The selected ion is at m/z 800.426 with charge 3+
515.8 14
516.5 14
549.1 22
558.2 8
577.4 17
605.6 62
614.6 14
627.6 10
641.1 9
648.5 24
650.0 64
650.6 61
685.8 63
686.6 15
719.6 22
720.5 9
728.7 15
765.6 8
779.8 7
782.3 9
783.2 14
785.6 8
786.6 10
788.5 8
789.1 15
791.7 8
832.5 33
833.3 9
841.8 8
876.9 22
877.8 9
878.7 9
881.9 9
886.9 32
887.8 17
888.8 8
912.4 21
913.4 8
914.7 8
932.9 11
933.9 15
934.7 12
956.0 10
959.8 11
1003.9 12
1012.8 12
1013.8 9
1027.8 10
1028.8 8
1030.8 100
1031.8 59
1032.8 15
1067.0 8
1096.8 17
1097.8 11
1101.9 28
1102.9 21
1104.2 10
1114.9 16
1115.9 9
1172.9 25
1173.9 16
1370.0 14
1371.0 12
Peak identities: y_5 = 577.4; y_6 +A = 648.5; y_7 +A = 719.6; y_8 +I = 832.5; y_10 +PT = 1030.8; y_11 +A = 1101.9; y_12 +A = 1172.9; b_7 = 785.6; b_8 +E = 914.7; b_9 +L = 1027.8; b_10 +S = 1114.9; b_10^2 = 558.2; b_11^2 +I = 614.6; b_12^2 +A = 650.0; b_13 +A = 1370.0; b_13^2 = 685.8; b_17^2 = 876.9; b_18^2 +A = 912.4; b_19^2 +S = 956.0; b_10-18 = 1096.8; b_11-18^2 = 605.6; y_7 iso1 = 720.5; b_9 iso1 = 1028.8; y_10 iso1 = 1031.8; b_10-18 iso1 = 1097.8; y_11 iso1 = 1102.9; b_10 iso1 = 1115.9; y_12 iso1 = 1173.9; b_13 iso1 = 1371.0
Proposed peptides:
- WTVQQAAELSIAAPTIAASLDSR - secure
Modified residues: none
Elemental formula: C105H171N29O35
Monoisotopic mass: 2398.2492 Da
Share of listed intensity explained: 61%
Precursor neutral mass: 2398.256 Da
Residues whose order the peaks leave open: W1-A7, P14-T15, L20-R23

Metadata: Sample organism: Selaginella moellendorffii. Recorded for this sample: run type: fraction series; material: green tissue; extract: native protein extract, size exclusion chromatography; fraction: SEC fraction 20. enzyme=trypsin. Instrument for these spectra: Orbitrap Fusion Lumos. Fragment masses are of low resolution, good to about 0.5 m/z.